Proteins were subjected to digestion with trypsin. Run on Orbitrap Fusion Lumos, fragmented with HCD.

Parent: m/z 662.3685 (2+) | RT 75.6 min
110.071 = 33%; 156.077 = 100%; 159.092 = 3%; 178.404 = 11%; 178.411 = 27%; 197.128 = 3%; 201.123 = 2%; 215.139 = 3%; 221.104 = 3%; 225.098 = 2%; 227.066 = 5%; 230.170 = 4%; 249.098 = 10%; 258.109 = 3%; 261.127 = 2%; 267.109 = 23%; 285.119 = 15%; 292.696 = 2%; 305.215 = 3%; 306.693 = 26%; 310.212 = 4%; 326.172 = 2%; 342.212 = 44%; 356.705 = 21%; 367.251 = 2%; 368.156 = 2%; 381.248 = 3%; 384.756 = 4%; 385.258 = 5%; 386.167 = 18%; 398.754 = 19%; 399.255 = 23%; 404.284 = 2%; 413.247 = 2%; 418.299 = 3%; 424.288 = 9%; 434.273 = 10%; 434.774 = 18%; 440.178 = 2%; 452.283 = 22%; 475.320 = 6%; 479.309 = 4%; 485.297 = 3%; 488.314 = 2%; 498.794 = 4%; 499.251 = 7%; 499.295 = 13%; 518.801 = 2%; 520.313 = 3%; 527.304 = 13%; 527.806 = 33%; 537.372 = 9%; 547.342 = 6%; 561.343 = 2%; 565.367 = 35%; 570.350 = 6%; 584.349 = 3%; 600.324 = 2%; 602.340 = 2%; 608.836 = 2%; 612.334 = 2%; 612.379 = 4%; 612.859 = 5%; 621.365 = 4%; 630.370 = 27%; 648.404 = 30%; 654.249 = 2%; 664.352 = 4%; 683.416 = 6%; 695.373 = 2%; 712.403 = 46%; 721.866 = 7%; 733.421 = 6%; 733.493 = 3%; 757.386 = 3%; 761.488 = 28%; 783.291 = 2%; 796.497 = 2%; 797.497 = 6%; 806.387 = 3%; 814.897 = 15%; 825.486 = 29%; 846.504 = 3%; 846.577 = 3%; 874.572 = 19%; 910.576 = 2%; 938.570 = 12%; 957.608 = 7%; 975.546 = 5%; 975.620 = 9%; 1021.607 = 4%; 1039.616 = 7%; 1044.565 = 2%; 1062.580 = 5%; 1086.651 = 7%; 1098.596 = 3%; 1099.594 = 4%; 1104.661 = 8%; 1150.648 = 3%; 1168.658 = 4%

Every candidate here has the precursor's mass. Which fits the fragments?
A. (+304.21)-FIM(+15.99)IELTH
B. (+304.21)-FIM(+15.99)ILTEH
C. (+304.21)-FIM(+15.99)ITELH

(+304.21)-FIM(+15.99)ILTEH, candidate B. Ion types: b and y; matched: 8 for A, 12 for B and 8 for C.

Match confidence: 99%
Peak identities:
* 110.071 = Imm-H
* 156.077 = y1
* 267.109 = y2-H2O
* 285.119 = y2
* 305.215 = tag ion
* 368.156 = y3-H2O
* 386.167 = y3
* 424.288 = a1
* 452.283 = b1
* 499.251 = y4
* 537.372 = a2
* 565.367 = b2
* 612.334 = y5
* 630.370 = precursor-CH4SO^2
* 648.404 = b3-CH4SO
* 695.373 = y6-CH4SO
* 712.403 = b3
* 761.488 = b4-CH4SO
* 797.497 = a4
* 825.486 = b4
* 874.572 = b5-CH4SO
* 910.576 = a5
* 938.570 = b5
* 975.620 = b6-CH4SO
* 1021.607 = b6-H2O
* 1039.616 = b6
* 1104.661 = b7-CH4SO
* 1150.648 = b7-H2O
* 1168.658 = b7